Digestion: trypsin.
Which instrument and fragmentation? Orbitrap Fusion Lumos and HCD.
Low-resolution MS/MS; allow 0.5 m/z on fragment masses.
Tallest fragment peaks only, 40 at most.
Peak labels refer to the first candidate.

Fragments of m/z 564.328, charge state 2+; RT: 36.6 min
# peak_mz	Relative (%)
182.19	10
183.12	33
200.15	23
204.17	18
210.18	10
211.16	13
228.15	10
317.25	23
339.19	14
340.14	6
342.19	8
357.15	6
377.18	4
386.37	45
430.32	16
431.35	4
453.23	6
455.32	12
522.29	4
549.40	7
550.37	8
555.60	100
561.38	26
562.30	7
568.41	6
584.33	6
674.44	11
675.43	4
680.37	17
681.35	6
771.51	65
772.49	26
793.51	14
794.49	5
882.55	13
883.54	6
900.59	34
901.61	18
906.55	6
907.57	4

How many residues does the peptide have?
10 amino acid residues.

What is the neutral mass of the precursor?
With 1.00728 as the proton mass, (m/z − 1.00728) × 2 = 1126.641 Da.

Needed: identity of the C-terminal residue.
Lysine, K.

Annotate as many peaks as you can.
{"a2": 200.15, "y2": 204.17, "b2-H2O": 210.18, "b2-NH3": 211.16, "b2": 228.15, "y3": 317.25, "b3-H2O": 339.19, "b3": 357.15, "y7++": 386.37, "y4": 430.32, "y4 13C": 431.35, "b5-H2O": 549.40, "b5-NH3": 550.37, "prec-H2O++": 555.60, "y5": 561.38, "y5 13C": 562.30, "y6": 674.44, "y6 13C": 675.43, "b6-H2O": 680.37, "y7": 771.51, "y7 13C": 772.49, "b7-H2O": 793.51, "y8-H2O": 882.55, "y8": 900.59, "y8 13C": 901.61, "b8-H2O": 906.55}

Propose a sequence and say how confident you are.
QVEPIMILGK 99%

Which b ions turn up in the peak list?
b2 and b3.